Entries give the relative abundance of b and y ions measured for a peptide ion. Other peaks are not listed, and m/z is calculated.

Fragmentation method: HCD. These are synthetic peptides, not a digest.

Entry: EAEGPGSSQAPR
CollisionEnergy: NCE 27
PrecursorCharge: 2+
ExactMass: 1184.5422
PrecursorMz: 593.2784
m_z: [175.119, 201.087, 272.172, 330.130, 343.209, 387.151, 400.206, 428.717, 471.267, 493.239, 528.757, 558.299, 628.257, 645.331, 702.353, 799.406, 856.427, 914.385, 985.470]
intensity: [0.030, 0.220, 0.500, 0.130, 0.270, 0.060, 0.980, 0.730, 0.170, 0.230, 0.070, 0.530, 0.030, 0.230, 0.300, 1.000, 0.900, 0.030, 0.240]
ion: ["y1", "b2", "y2", "b3", "y3", "b4", "y8^2", "y9^2", "y4", "y10^2", "y11^2", "y5", "b7", "y6", "y7", "y8", "y9", "b10", "y10"]

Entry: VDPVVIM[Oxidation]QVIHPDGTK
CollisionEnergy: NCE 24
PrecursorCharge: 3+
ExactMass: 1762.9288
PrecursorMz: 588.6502
m_z: [215.103, 305.182, 312.155, 411.224, 510.292, 571.287, 627.829, 654.321, 677.363, 726.898, 767.405, 775.424, 832.937]
intensity: [0.369, 0.053, 0.105, 0.105, 0.053, 0.158, 0.421, 0.105, 0.948, 0.211, 0.105, 1.000, 0.105]
ion: ["b2", "y3", "b3", "b4", "b5", "y10^2", "y11^2", "y6", "y12^2", "y13^2", "y7", "y14^2", "y15^2"]

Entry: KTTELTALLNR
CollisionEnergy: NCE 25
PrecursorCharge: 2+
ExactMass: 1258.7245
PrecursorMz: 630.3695
m_z: [175.119, 230.150, 289.162, 331.198, 402.246, 460.240, 515.330, 515.798, 566.322, 573.324, 586.367, 674.372, 687.415, 745.409, 800.499, 858.493, 929.541, 971.577, 1030.589, 1085.620, 1131.637]
intensity: [0.102, 0.296, 0.114, 0.068, 0.205, 0.148, 0.227, 0.023, 0.023, 0.284, 0.409, 0.136, 0.954, 0.091, 0.534, 0.091, 0.307, 0.068, 1.000, 0.045, 1.000]
ion: ["y1", "b2", "y2", "b3", "y3", "b4", "y4", "y9^2", "y10^2", "b5", "y5", "b6", "y6", "b7", "y7", "b8", "y8", "b9", "y9", "b10", "y10"]

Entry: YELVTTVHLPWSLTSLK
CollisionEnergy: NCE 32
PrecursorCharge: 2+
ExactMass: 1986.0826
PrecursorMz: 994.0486
m_z: [147.113, 260.197, 293.113, 347.229, 406.197, 448.277, 505.266, 561.361, 591.338, 606.313, 640.872, 648.393, 670.356, 691.396, 707.361, 713.872, 741.919, 770.414, 791.454, 806.429, 834.472, 847.996, 931.525, 943.488, 1044.609, 1056.572, 1181.668, 1280.736, 1339.704, 1381.784, 1426.737, 1482.832, 1581.900, 1694.984]
intensity: [0.090, 0.060, 0.650, 0.100, 0.420, 0.150, 0.090, 0.030, 0.050, 0.040, 0.020, 0.090, 0.010, 0.020, 0.030, 0.020, 0.080, 0.040, 0.060, 0.020, 0.040, 0.060, 1.000, 0.160, 0.240, 0.180, 0.380, 0.090, 0.020, 0.090, 0.020, 0.170, 0.040, 0.020]
ion: ["y1", "y2", "b2", "y3", "b3", "y4", "b4", "y5", "y10^2", "b5", "y11^2", "y6", "b11^2", "y12^2", "b6", "b12^2", "y13^2", "b13^2", "y14^2", "b7", "y7", "y15^2", "y8", "b8", "y9", "b9", "y10", "y11", "b11", "y12", "b12", "y13", "y14", "y15"]

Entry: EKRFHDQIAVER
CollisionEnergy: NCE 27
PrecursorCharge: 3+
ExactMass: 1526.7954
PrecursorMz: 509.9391
m_z: [175.119, 294.179, 304.162, 349.690, 358.208, 403.230, 407.204, 414.246, 415.722, 471.233, 474.267, 484.251, 527.775, 557.786, 561.314, 563.294, 587.351, 612.828, 635.836, 677.349, 698.373, 699.884, 715.410, 813.400, 830.437, 941.459]
intensity: [0.180, 0.020, 0.060, 0.280, 0.030, 0.210, 0.600, 0.020, 0.110, 0.620, 1.000, 0.070, 0.430, 0.020, 0.020, 0.160, 0.500, 0.060, 0.120, 0.080, 0.200, 0.020, 0.330, 0.080, 0.160, 0.030]
ion: ["y1", "y5^2", "y2", "b5^2", "y6^2", "y3", "b6^2", "b3", "y7^2", "b7^2", "y4", "y8^2", "b8^2", "y9^2", "b4", "b9^2", "y5", "b10^2", "y10^2", "b11^2", "b5", "y11^2", "y6", "b6", "y7", "b7"]

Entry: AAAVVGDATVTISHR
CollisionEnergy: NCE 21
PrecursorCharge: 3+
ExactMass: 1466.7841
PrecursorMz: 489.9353
m_z: [143.081, 175.119, 214.119, 312.178, 313.187, 399.210, 412.255, 442.751, 500.265, 512.294, 528.775, 578.309, 613.342, 627.844, 663.362, 698.881, 712.410, 813.458, 884.495, 1056.543]
intensity: [0.210, 0.010, 0.200, 0.010, 0.140, 0.050, 0.050, 0.030, 0.030, 0.030, 0.460, 1.000, 0.100, 0.350, 0.620, 0.060, 0.040, 0.030, 0.010, 0.030]
ion: ["b2", "y1", "b3", "y2", "b4", "y3", "b5", "y8^2", "y9^2", "y4", "y10^2", "y11^2", "y5", "y12^2", "y13^2", "y14^2", "y6", "y7", "y8", "y10"]

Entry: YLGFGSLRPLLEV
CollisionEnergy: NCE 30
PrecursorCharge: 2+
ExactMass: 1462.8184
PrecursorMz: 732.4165
m_z: [118.086, 247.129, 277.155, 334.176, 360.213, 496.272, 552.814, 570.350, 609.356, 673.877, 726.451, 839.535, 894.483, 926.567, 983.588, 1104.620, 1130.657, 1187.678, 1217.704, 1300.762, 1346.747]
intensity: [0.040, 0.060, 0.410, 0.280, 0.020, 0.020, 0.030, 0.080, 0.030, 0.020, 0.080, 0.090, 0.130, 0.120, 0.510, 0.070, 0.160, 1.000, 0.120, 0.050, 0.040]
ion: ["y1", "y2", "b2", "b3", "y3", "b9^2", "b10^2", "y5", "b11^2", "b12^2", "y6", "y7", "b8", "y8", "y9", "b10", "y10", "y11", "b11", "y12", "b12"]

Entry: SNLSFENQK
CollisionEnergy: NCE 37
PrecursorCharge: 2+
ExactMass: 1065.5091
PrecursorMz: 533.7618
m_z: [147.113, 202.082, 275.171, 315.166, 389.214, 402.198, 518.257, 665.325, 752.357, 865.441]
intensity: [0.060, 1.000, 0.090, 0.060, 0.260, 0.020, 0.170, 0.290, 0.440, 0.130]
ion: ["y1", "b2", "y2", "b3", "y3", "b4", "y4", "y5", "y6", "y7"]

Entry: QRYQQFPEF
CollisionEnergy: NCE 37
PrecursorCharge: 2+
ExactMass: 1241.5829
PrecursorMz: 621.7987
m_z: [166.086, 285.167, 288.648, 295.129, 352.677, 392.182, 426.212, 448.230, 539.250, 576.289, 704.347, 851.416, 948.469, 1077.511]
intensity: [0.310, 0.180, 0.080, 0.090, 0.100, 0.660, 0.030, 0.110, 0.060, 0.520, 1.000, 0.590, 0.010, 0.080]
ion: ["y1", "b2", "b4^2", "y2", "b5^2", "y3", "b6^2", "b3", "y4", "b4", "b5", "b6", "b7", "b8"]

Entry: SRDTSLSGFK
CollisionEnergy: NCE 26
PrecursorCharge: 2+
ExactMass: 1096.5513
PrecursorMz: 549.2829
m_z: [147.113, 244.140, 294.181, 351.203, 359.167, 438.235, 551.319, 638.351, 660.331, 739.398, 747.363, 804.385, 854.425, 951.453]
intensity: [0.450, 0.110, 0.200, 0.250, 0.050, 0.230, 0.040, 0.040, 0.190, 0.110, 0.190, 0.650, 0.260, 1.000]
ion: ["y1", "b2", "y2", "y3", "b3", "y4", "y5", "y6", "b6", "y7", "b7", "b8", "y8", "b9"]

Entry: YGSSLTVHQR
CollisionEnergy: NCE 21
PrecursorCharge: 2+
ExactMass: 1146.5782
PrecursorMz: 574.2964
m_z: [175.119, 221.092, 303.178, 308.124, 420.738, 440.236, 464.254, 492.765, 508.240, 539.305, 640.353, 753.437, 840.469, 845.415, 927.501, 973.474, 984.522]
intensity: [0.160, 0.110, 0.400, 0.130, 0.200, 0.480, 0.720, 0.430, 0.160, 0.390, 1.000, 0.380, 0.210, 0.250, 0.110, 0.150, 0.100]
ion: ["y1", "b2", "y2", "b3", "y7^2", "y3", "y8^2", "y9^2", "b5", "y4", "y5", "y6", "y7", "b8", "y8", "b9", "y9"]